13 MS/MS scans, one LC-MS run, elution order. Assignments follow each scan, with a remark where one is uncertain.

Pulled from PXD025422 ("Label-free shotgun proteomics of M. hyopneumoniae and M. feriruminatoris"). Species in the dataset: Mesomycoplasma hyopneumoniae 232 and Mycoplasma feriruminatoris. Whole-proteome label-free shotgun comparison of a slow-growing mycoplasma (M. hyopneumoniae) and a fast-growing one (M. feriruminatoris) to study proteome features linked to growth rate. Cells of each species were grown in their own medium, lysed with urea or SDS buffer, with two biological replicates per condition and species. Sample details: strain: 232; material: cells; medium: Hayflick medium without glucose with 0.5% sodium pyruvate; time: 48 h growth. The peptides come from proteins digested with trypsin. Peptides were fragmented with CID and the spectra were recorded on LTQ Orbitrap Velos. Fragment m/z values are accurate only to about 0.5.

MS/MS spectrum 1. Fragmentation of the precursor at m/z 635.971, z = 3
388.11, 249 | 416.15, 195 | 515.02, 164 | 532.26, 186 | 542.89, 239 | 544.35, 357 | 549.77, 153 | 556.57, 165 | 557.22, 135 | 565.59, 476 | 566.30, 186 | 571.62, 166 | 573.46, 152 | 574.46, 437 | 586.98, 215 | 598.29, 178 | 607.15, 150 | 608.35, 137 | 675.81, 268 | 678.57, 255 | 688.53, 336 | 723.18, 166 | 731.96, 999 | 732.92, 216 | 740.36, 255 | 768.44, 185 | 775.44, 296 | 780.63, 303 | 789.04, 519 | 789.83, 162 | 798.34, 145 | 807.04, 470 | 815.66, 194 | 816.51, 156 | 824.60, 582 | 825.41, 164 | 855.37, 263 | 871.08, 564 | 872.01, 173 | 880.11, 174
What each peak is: 532.26 is y4, 565.59 is b10^2, 574.46 is y9^2, 688.53 is y11^2, 731.96 is y12^2, 740.36 is b7-18, 775.44 is y6, 789.04 is y13^2, 807.04 is b14-18^2, 824.60 is y14^2, 871.08 is b15-18^2, 880.11 is b15^2 or y15-18^2
Possible peptides: {"QEANSLDQEDKDQEKK at M+1": "98%"}
PTMs: none; Bond coverage: 7 of 15; Protein's organism: Mesomycoplasma hyopneumoniae; Residues whose order the peaks leave open: Q1-E2, L6-D7, Q8-D10, K11-D12, Q13-K16

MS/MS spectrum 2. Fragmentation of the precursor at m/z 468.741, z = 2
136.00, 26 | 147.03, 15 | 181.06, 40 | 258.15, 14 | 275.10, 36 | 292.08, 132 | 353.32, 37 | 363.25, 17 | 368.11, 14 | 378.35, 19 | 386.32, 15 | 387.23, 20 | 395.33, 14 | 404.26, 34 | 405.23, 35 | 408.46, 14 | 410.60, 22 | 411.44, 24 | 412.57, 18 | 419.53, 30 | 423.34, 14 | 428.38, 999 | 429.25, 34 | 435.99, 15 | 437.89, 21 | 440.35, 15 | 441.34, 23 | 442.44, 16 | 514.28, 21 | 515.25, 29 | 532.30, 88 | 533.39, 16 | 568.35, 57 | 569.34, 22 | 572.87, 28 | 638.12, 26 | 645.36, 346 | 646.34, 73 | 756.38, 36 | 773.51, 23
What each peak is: 275.10 is b2-17, 292.08 is b2, 404.26 is y3, 405.23 is b3, 514.28 is y4-18, 532.30 is y4, 645.36 is y5, 646.34 is y5+i, 756.38 is y6-17
Possible peptides: {"YQIQQEK": "99%"}
PTMs: none; Bond coverage: 3 of 6; Protein's organism: Mesomycoplasma hyopneumoniae; Residues whose order the peaks leave open: Y1-Q2, Q5-K7

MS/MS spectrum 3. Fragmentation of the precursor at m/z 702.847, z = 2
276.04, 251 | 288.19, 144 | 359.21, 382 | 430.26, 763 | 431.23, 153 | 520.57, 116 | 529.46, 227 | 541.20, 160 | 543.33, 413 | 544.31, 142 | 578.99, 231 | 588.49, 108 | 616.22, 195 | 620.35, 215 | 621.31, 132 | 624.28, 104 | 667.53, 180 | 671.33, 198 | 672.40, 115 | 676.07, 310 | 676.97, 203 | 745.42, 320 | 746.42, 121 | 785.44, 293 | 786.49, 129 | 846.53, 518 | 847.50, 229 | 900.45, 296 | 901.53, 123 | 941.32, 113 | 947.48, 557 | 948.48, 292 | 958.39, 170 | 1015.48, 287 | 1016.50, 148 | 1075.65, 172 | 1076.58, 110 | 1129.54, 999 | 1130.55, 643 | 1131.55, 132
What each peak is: 276.04 is b2, 288.19 is y2, 359.21 is y3, 430.26 is y4, 431.23 is y4+i, 543.33 is y5, 544.31 is y5+i, 620.35 is b5 or y11-18^2, 671.33 is y6, 672.40 is y6+i, 785.44 is y7, 786.49 is y7+i, 900.45 is y8, 901.53 is y8+i, 958.39 is b8-17, 1015.48 is y9, 1016.50 is y9+i, 1129.54 is y10, 1130.55 is y10+i
Possible peptides: {"FQNDDNQIAALR": "99%"}
PTMs: none; Bond coverage: 9 of 11; Protein's organism: Mesomycoplasma hyopneumoniae; Residues whose order the peaks leave open: F1-Q2, L11-R12

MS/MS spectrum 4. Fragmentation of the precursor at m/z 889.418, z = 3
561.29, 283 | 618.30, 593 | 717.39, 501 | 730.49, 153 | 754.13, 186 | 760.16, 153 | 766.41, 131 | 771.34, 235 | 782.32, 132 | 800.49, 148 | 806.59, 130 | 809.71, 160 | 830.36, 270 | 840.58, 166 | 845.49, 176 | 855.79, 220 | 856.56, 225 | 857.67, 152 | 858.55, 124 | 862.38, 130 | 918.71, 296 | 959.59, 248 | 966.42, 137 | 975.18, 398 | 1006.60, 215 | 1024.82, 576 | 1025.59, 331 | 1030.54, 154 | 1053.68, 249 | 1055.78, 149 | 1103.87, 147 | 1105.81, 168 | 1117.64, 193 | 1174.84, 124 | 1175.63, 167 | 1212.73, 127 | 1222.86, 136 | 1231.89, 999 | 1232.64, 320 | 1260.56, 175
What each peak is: 561.29 is y5, 618.30 is y6, 717.39 is y7, 766.41 is b15-18^2, 771.34 is b7, 830.36 is y8 or a8, 845.49 is b17-18^2, 959.59 is y9, 966.42 is b19-18^2, 975.18 is b19^2 or y20-18^2, 1024.82 is b20^2, 1030.54 is y10, 1053.68 is b21^2, 1117.64 is y11, 1175.63 is b23^2, 1212.73 is y24^2, 1231.89 is b24^2, 1260.56 is b25^2
Possible peptides: {"LENSQQASSN(+0.98)SETTASAEIVGDEIGK": "55%", "LENSQQASSNSETTASAEIVGDEIGK at M+1": "10%", "LEN(+0.98)SQQASSNSETTASAEIVGDEIGK": "10%", "another sequence or form": "25%"}

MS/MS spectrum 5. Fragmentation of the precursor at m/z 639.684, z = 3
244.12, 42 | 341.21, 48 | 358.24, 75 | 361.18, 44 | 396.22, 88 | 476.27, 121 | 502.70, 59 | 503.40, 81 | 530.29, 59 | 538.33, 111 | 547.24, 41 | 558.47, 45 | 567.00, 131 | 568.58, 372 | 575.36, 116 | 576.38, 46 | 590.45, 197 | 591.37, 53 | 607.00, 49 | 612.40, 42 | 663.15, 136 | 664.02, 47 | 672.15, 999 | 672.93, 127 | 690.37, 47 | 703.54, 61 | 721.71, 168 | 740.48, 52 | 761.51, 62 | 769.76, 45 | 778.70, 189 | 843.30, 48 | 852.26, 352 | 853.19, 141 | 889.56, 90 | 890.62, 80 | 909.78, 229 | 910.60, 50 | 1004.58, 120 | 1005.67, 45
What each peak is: 476.27 is b4, 502.70 is y9^2, 503.40 is y4, 567.00 is y10^2, 568.58 is y15^3, 575.36 is b5, 576.38 is b5+i, 590.45 is y5, 591.37 is y5+i, 663.15 is y12-18^2, 672.15 is y12^2, 703.54 is y6, 721.71 is y13^2, 778.70 is y14^2, 852.26 is y15^2, 889.56 is y8, 909.78 is y16^2, 1004.58 is y9, 1005.67 is y9+i
Possible peptides: {"VDFNVPIKN(+0.98)GEISSIKR": "95%"}
PTMs: deamidation on N9; Bond coverage: 11 of 16; Protein's organism: Mesomycoplasma hyopneumoniae; Residues whose order the peaks leave open: P6-I7, G10-E11, S14-R17

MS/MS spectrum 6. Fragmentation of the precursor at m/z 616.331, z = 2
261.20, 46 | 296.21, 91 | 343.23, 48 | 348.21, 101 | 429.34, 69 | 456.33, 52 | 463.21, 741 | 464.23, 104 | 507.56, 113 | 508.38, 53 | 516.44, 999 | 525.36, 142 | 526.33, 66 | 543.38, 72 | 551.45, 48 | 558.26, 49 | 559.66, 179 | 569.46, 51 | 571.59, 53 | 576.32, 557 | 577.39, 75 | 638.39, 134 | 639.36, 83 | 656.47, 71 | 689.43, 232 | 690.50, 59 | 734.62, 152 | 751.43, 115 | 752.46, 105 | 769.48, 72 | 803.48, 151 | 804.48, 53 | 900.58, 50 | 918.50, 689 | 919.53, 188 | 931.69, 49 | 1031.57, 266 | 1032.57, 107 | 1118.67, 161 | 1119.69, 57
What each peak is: 261.20 is y2, 296.21 is b3-18, 348.21 is y3, 429.34 is b4, 463.21 is y4, 464.23 is y4+i, 507.56 is y9-18^2, 516.44 is y9^2, 525.36 is b5-18, 543.38 is b5, 558.26 is y5-18, 576.32 is y5, 577.39 is y5+i, 638.39 is b6-18, 656.47 is b6, 689.43 is y6, 690.50 is y6+i, 751.43 is b7-18, 769.48 is b7, 803.48 is y7, 804.48 is y7+i, 900.58 is y8-18, 918.50 is y8, 919.53 is y8+i, 1031.57 is y9, 1032.57 is y9+i, 1118.67 is y10, 1119.69 is y10+i
Possible peptides: {"ISLN(+0.98)NIIN(+0.98)SNK": "85%", "ISLNN(+0.98)IIN(+0.98)SNK": "5%", "ISLN(+0.98)NIINSN(+0.98)K": "5%"}
The fragments leave the site open.
PTMs: deamidation on N4 and deamidation on N8; Bond coverage: 9 of 10; Residues whose order the peaks leave open: N10-K11

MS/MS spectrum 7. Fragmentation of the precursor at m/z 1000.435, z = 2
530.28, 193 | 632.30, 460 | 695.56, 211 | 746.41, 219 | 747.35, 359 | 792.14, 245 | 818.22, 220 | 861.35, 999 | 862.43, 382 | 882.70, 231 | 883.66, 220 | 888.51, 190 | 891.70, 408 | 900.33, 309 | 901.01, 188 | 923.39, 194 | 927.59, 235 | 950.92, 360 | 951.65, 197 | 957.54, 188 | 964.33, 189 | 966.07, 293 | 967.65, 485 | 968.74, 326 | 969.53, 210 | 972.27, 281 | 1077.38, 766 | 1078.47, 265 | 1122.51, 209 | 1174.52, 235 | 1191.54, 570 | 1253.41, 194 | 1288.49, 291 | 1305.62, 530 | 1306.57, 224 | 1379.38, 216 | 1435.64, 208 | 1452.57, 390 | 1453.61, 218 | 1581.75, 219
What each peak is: 530.28 is b5-18, 632.30 is y5, 747.35 is y6, 861.35 is y7, 862.43 is y7+i, 900.33 is y15^2, 923.39 is b8, 1077.38 is y9, 1078.47 is y9+i, 1122.51 is b10-17, 1174.52 is y10-17, 1191.54 is y10, 1253.41 is b11, 1288.49 is y11-17, 1305.62 is y11, 1306.57 is y11+i, 1435.64 is y12-17, 1452.57 is y12, 1453.61 is y12+i, 1581.75 is y13
Possible peptides: {"SIFAEFNNSENN(+0.98)NQENK": "55%", "SIFAEFNNSEN(+0.98)NNQENK": "15%", "SIFAEFNNSENNNQEN(+0.98)K": "10%", "SIFAEFNNSENNN(+0.98)QENK": "10%"}
The fragments leave the site open.
Protein's organism: Mesomycoplasma hyopneumoniae

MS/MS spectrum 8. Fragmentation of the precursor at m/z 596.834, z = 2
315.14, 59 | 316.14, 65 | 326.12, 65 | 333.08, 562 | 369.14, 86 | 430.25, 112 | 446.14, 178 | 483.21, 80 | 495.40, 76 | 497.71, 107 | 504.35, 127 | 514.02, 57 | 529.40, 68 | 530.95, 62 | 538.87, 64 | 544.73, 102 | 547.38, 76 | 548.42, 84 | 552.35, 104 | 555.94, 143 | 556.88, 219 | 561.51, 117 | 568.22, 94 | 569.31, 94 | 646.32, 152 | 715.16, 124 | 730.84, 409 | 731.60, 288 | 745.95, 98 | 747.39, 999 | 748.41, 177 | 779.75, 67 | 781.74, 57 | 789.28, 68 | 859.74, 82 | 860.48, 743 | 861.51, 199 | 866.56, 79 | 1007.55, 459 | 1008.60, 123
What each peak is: 315.14 is b3-18, 316.14 is b3-17, 333.08 is b3, 430.25 is y4, 446.14 is b4, 495.40 is y9-18^2, 504.35 is y9^2, 530.95 is y10-18^2, 547.38 is b5, 646.32 is y6, 747.39 is y7, 748.41 is y7+i, 860.48 is y8, 861.51 is y8+i, 1007.55 is y9, 1008.60 is y9+i
Possible peptides: {"NAFITTN(+0.98)GILK": "95%"}
PTMs: deamidation on N7; Bond coverage: 5 of 10; Protein's organism: Mesomycoplasma hyopneumoniae; Residues whose order the peaks leave open: N1-A2, T6-N7, G8-K11

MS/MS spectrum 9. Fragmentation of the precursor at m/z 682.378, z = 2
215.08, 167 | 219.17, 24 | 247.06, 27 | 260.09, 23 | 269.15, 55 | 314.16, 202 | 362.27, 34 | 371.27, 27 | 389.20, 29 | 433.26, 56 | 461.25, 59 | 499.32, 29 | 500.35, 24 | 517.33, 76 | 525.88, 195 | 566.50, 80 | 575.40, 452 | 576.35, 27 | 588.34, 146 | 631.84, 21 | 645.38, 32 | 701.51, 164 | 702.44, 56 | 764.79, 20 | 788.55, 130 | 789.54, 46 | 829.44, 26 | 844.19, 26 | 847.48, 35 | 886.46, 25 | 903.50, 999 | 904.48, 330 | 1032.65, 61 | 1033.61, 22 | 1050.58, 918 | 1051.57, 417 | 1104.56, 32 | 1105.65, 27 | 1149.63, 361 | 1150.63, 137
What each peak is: 215.08 is b2, 260.09 is y2, 314.16 is b3, 371.27 is y3-18, 389.20 is y3, 433.26 is a4, 461.25 is b4, 499.32 is y4-18, 517.33 is y4, 525.88 is y9^2, 575.40 is y10^2, 576.35 is b5, 588.34 is y5, 631.84 is y11^2, 645.38 is b6-18, 701.51 is y6, 702.44 is y6+i, 788.55 is y7, 789.54 is y7+i, 829.44 is b8-18, 847.48 is b8, 886.46 is y8-17, 903.50 is y8, 904.48 is y8+i, 1032.65 is y9-18, 1050.58 is y9, 1051.57 is y9+i, 1104.56 is b10, 1105.65 is b10+i, 1149.63 is y10, 1150.63 is y10+i
Possible peptides: {"TLVFN(+0.98)SLAQEIK": "99%"}
PTMs: deamidation on N5; Bond coverage: 10 of 11; Residues whose order the peaks leave open: I11-K12

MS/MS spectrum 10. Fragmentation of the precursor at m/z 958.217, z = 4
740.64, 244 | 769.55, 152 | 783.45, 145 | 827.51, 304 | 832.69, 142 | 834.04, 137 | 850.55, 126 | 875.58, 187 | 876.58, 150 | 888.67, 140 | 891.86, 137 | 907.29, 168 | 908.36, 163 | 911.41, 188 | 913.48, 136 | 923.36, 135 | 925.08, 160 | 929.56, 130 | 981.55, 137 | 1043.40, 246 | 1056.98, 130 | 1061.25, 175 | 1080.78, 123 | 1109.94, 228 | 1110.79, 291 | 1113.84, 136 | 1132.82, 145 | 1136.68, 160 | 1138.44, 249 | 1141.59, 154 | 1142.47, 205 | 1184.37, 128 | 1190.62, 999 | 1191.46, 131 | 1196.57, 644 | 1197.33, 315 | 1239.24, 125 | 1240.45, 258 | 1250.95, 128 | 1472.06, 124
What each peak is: 769.55 is y7, 783.45 is y13^2, 891.86 is y22^3, 1132.82 is b18^2, 1142.47 is y10, 1190.62 is y20-18^2 or y29-18^3, 1196.57 is y29^3
Possible peptides: {"IKYENLEEHFQEITKFDVPYYEEN(+0.98)PNKPGEK at M+1": "25%", "IKYENLEEHFQEITKFDVPYYEENPNKPGEK at M+2": "15%", "IKYENLEEHFQEITKFDVPYYEENPN(+0.98)KPGEK at M+1": "10%", "another sequence or form": "50%"}
The 1 Da shift has two readings: isotope or deamidation.

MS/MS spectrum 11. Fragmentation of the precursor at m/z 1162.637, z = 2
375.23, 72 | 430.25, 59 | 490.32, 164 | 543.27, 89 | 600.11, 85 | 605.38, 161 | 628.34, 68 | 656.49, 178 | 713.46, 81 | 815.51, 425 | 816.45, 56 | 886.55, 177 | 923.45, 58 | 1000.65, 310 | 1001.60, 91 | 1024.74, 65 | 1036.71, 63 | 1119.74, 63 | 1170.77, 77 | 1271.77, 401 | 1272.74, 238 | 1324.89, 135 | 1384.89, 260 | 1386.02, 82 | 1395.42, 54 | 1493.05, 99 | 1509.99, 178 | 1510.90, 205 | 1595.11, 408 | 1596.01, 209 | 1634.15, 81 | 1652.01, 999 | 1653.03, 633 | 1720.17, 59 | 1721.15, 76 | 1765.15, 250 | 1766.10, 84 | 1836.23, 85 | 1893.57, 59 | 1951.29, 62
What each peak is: 375.23 is y3, 490.32 is y4, 543.27 is b6-17, 605.38 is y5, 656.49 is b7-17, 713.46 is b8-17, 815.51 is y7, 816.45 is y7+i, 886.55 is y8, 1000.65 is y9, 1001.60 is y9+i, 1036.71 is b11-17, 1170.77 is y11, 1271.77 is y12, 1272.74 is y12+i, 1324.89 is b14, 1384.89 is y13, 1386.02 is y13+i, 1493.05 is b16-17, 1509.99 is b16, 1510.90 is b16+i, 1595.11 is y15, 1596.01 is y15+i, 1652.01 is y16, 1653.03 is y16+i, 1720.17 is b18, 1721.15 is b18+i, 1765.15 is y17, 1766.10 is y17+i, 1836.23 is y18
Possible peptides: {"LGNFGAIGPIITGINAPIN(+0.98)DLSR": "98%"}
PTMs: deamidation on N19; Bond coverage: 13 of 22; Protein's organism: Mesomycoplasma hyopneumoniae; Residues whose order the peaks leave open: L1-G5, P9-I10, G13-I14, P17-I18, L21-R23

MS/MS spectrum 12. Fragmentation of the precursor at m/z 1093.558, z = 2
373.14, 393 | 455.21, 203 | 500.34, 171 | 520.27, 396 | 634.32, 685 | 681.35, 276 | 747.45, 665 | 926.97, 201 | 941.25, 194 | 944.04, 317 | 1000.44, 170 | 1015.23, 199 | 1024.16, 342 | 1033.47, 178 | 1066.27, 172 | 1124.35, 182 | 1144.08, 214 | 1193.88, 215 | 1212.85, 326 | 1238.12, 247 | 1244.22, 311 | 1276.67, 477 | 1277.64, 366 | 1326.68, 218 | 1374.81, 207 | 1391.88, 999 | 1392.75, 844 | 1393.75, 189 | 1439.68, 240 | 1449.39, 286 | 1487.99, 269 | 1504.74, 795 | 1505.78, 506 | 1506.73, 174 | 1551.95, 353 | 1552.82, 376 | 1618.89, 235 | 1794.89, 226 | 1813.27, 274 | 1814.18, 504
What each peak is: 373.14 is y3, 455.21 is b4, 520.27 is y4, 634.32 is y5, 681.35 is b6, 747.45 is y6, 1277.64 is y11, 1326.68 is b12, 1439.68 is b13, 1505.78 is y13, 1506.73 is y13+i, 1552.82 is b14, 1618.89 is y14
Possible peptides: {"YGSFLLLDSN(+0.98)NTIINFPEK": "50%", "YGSFLLLDSNN(+0.98)TIINFPEK": "40%"}
Protein's organism: Mesomycoplasma hyopneumoniae

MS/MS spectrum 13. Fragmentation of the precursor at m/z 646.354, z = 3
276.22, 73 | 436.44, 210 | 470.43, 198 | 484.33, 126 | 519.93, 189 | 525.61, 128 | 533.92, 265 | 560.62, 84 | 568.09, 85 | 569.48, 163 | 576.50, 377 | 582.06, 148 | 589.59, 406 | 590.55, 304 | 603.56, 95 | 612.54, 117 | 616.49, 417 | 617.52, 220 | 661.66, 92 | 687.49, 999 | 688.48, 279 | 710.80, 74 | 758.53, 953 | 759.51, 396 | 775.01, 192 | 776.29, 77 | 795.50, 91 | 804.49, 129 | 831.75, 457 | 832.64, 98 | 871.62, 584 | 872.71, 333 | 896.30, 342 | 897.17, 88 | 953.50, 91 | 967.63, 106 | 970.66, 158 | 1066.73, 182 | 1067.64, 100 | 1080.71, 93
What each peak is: 276.22 is y2, 436.44 is y8^2, 484.33 is b8^2, 533.92 is b9^2, 616.49 is y5, 617.52 is y5+i, 661.66 is b12^2, 687.49 is y6, 688.48 is y6+i, 758.53 is y7, 759.51 is y7+i, 775.01 is b14^2, 804.49 is b7, 831.75 is b15^2, 871.62 is y8, 872.71 is y8+i, 896.30 is b16^2, 967.63 is b8, 970.66 is y9, 1066.73 is b9, 1067.64 is b9+i
Possible peptides: {"IKN(+0.98)GENFYVLAANLLEK": "75%", "IKNGEN(+0.98)FYVLAANLLEK": "15%"}
The fragments leave the site open.
Protein's organism: Mesomycoplasma hyopneumoniae